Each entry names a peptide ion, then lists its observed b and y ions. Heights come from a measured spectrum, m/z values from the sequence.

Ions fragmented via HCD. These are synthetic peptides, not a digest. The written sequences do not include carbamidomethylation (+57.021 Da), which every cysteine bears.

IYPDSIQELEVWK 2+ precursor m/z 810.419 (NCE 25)
147.11   1 <y1>
277.15   7 <b2>
333.19   2 <y2>
432.26   1 <y3>
561.30   2 <y4>
672.35   100 <y11 2+>
674.39   1 <y5>
753.88   10 <y12 2+>
803.43   2 <y6>
931.49   4 <y7>
1044.57   1 <y8>
1131.60   3 <y9>
1246.63   2 <y10>
1343.68   21 <y11>

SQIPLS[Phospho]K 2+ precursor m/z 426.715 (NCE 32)
147.11   9 <y1>
216.10   100 <b2>
314.11   3 <y2>
329.18   5 <b3>
524.25   11 <y4>
637.33   5 <y5>

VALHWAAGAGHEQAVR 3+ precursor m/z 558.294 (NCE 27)
171.11   19 <b2>
175.12   10 <y1>
284.20   2 <b3>
345.22   3 <y3>
370.20   24 <y6 2+>
398.71   12 <y7 2+>
421.26   23 <b4>
434.23   3 <y8 2+>
462.74   13 <y9 2+>
473.28   15 <y4>
498.25   26 <y10 2+>
533.77   51 <y11 2+>
536.28   18 <b11 2+>
600.80   12 <b12 2+>
602.33   27 <y5>
607.34   11 <b5>
626.81   100 <y12 2+>
664.83   2 <b13 2+>
678.37   3 <b6>
695.34   60 <y13 2+>
700.35   11 <b14 2+>
739.38   6 <y6>
749.41   3 <b7>
749.88   2 <b15 2+>
751.88   27 <y14 2+>
787.40   7 <y15 2+>
796.41   12 <y7>
806.43   2 <b8>
924.46   8 <y9>
934.49   8 <b10>
995.50   7 <y10>
1066.54   9 <y11>

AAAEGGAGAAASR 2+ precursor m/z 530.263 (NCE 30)
143.08   30 <b2>
214.12   30 <b3>
333.19   7 <y3>
343.16   12 <b4>
359.19   2 <y9 2+>
400.18   3 <b5>
404.23   17 <y4>
423.71   6 <y10 2+>
457.20   4 <b6>
459.23   9 <y11 2+>
475.26   10 <y5>
494.74   4 <y12 2+>
532.28   49 <y6>
603.32   19 <y7>
660.34   29 <y8>
717.36   100 <y9>
846.41   29 <y10>
917.44   21 <y11>

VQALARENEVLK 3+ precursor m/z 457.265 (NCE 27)
147.11   7 <y1>
228.13   12 <b2>
260.20   5 <y2>
299.17   2 <b3>
359.27   2 <y3>
479.77   4 <y8 2+>
506.26   2 <b9 2+>
536.31   9 <y9 2+>
571.83   100 <y10 2+>
635.86   45 <y11 2+>
1011.52   2 <b9>

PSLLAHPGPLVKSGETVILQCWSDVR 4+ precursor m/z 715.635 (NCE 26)
175.12   22 <y1>
185.09   11 <b2>
274.19   55 <y2>
298.18   8 <b3>
331.67   5 <y5 2+>
358.71   2 <b7 2+>
387.22   8 <b8 2+>
389.21   12 <y3>
411.26   6 <b4>
411.68   15 <y6 2+>
475.71   11 <y7 2+>
476.25   35 <y4>
482.30   6 <b5>
492.29   5 <b10 2+>
528.96   6 <b16 3+>
532.25   17 <y8 2+>
541.82   5 <b11 2+>
561.99   34 <b17 3+>
588.80   5 <y9 2+>
599.68   34 <b18 3+>
605.87   3 <b12 2+>
619.36   42 <b6>
626.32   5 <y16 3+>
637.38   12 <b19 3+>
649.39   3 <b13 2+>
662.33   65 <y5>
680.06   9 <b20 3+>
696.37   3 <y18 3+>
742.42   8 <b15 2+>
773.43   3 <b8>
792.94   12 <b16 2+>
822.36   98 <y6>
842.48   100 <b17 2+>
854.79   5 <y23 3+>
889.45   3 <y15 2+>
892.48   5 <y24 3+>
899.02   94 <b18 2+>
950.41   69 <y7>
955.56   32 <b19 2+>
983.57   3 <b10>
1019.59   17 <b20 2+>
1063.50   37 <y8>
1082.64   14 <b11>
1099.60   6 <b21 2+>
1176.58   14 <y9>